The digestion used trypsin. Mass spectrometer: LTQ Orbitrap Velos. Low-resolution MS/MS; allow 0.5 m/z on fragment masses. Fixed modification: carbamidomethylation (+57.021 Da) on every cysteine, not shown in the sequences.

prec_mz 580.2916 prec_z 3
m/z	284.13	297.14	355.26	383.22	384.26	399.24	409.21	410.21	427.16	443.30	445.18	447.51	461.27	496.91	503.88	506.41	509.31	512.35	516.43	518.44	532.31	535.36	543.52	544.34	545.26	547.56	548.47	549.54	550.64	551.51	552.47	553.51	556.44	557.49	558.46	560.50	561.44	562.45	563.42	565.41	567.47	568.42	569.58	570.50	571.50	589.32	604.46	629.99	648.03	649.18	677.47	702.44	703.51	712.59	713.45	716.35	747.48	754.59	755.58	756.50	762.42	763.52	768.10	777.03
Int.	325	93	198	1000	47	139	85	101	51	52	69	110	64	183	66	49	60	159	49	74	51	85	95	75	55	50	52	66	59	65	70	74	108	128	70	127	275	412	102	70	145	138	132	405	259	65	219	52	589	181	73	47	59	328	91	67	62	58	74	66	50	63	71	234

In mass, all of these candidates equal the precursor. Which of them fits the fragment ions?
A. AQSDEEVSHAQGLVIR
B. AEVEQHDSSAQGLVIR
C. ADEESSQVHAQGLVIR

Candidate C.

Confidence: 0.99
Fragment matches: b4-H2O at 427.16, b4 at 445.18, y8²⁺ at 447.51, y9²⁺ at 496.91, b5 at 532.31, y5 at 557.49, y11²⁺ at 604.46, y12²⁺ at 648.03, y13²⁺ at 712.59, y14²⁺ at 777.03